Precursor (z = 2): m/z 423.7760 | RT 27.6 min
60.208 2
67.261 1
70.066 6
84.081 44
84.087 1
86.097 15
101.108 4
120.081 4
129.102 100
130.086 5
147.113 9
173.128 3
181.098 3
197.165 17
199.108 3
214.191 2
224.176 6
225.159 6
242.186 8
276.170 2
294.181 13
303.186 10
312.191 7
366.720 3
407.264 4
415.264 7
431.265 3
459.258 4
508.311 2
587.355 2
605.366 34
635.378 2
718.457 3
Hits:
  KLPTLFK | 99%
Modified residues: none
Elemental formula: C42H71N9O9
Matched intensity: 90%
Cleavages seen: 6 of 6
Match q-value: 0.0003
From protein: Mitochondrial 3-ketoacyl-coa thiolase (PSYICH_LOCUS5255, A0A9P0CQI2)
Protein positions: 237-243
Taxon: Psylliodes chrysocephalus
Neutral mass: 845.537 Da
Order not fixed by the main ion series: none
Peaks accounted for: 70.066 = imm. P | 84.081 = imm. K-17 | 86.097 = imm. L/I | 101.108 = a1 | 120.081 = imm. F | 129.102 = y1-18 | 130.086 = y1-17 | 147.113 = y1 | 181.098 = internal PT-18 | 199.108 = internal PT | 214.191 = a2 | 224.176 = b2-18 | 225.159 = b2-17 | 242.186 = b2 | 276.170 = y2-18 | 294.181 = y2 | 303.186 = y5^2+ | 312.191 = internal LPT | 407.264 = y3 | 415.264 = precursor-17^2+ | 459.258 = internal PTLF | 508.311 = y4 | 587.355 = y5-18 | 605.366 = y5 | 718.457 = y6

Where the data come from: Taxonomy: Psylliodes chrysocephalus. Experimental condition: material: whole body, adult females (pool of 4). Digested with trypsin. The mass spectrometer used was Q Exactive, with HCD as the fragmentation method.